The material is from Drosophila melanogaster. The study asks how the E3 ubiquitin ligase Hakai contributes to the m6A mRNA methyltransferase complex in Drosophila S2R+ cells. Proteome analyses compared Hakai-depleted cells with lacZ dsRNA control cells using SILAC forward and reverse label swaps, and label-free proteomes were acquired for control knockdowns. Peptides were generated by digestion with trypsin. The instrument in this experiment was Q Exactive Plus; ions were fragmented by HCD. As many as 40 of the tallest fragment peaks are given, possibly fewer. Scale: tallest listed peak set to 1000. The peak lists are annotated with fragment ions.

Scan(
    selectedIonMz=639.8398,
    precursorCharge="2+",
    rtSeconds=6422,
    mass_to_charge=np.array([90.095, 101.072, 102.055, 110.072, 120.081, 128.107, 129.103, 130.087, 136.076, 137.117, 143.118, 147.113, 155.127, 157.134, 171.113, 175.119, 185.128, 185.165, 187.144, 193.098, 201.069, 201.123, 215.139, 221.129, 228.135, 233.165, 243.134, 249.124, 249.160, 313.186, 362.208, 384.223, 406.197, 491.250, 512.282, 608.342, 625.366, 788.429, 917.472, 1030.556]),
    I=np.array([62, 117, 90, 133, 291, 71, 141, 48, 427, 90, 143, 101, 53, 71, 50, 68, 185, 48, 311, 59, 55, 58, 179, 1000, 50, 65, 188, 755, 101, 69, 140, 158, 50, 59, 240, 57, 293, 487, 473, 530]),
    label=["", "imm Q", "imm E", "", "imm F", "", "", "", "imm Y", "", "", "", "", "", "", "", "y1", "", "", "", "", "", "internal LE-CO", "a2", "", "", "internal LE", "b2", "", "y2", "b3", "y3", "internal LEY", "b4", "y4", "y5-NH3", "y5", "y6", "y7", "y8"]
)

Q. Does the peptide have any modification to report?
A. Yes. To report: a heavy SILAC label on R10.

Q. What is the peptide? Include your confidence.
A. TFLEYLQAQR[Label:13C(6)15N(4)] 0.99

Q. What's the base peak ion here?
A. The signal at m/z 221.129 is annotated a2: the first 2 residues (TF), charge 1+, minus CO.

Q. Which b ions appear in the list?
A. b2, b3 and b4.

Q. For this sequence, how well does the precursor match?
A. Theory gives m/z 639.8395; the error is then +0.5 ppm.

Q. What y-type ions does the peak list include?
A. y1, y2, y3, y4, y5, y6, y7 and y8.